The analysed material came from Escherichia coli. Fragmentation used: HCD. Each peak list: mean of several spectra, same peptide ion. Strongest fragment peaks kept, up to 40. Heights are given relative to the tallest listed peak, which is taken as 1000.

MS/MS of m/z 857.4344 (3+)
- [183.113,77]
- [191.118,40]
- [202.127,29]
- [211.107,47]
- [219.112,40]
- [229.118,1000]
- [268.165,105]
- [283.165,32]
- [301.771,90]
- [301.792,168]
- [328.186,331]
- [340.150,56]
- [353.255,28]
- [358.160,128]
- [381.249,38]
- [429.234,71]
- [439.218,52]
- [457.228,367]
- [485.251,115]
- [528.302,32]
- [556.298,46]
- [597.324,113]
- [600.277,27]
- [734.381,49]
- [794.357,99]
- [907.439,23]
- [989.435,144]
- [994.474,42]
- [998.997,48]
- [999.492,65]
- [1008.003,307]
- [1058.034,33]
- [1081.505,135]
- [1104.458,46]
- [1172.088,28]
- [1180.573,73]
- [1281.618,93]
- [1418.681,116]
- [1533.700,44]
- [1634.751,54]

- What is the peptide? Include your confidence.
  1) VEVEVPGLLTDHTVSSIGHDFYR, probability 99%

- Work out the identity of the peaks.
  b(2) 229.118
b(4) 457.228
b(3) 328.186
y(18)^2 1008.003
y(9) 1081.505
int EVE 358.160
y(12) 1418.681
y(3) 485.251
int PGLLTD 597.324
int PGL 268.165
y(6) 794.357
y(11) 1281.618
y(10) 1180.573
a(4) 429.234
y(18)-NH3^2 999.492
int EVE-H2O 340.150
y(14) 1634.751
b(4)-H2O 439.218
y(18)-H2O^2 998.997
b(2)-H2O 211.107
b(5) 556.298
y(13) 1533.700
y(8) 994.474
int PGLL 381.249
a(5) 528.302
y(4) 600.277
y(7) 907.439

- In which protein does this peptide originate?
  Curli production assembly/transport component CsgE (csgE, P0AE95), residues 23 to 45.

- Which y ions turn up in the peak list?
  y3, y4, y6, y7, y8, y9, y10, y11, y12, y13, y14 and y18.

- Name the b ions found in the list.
  b2, b3, b4 and b5.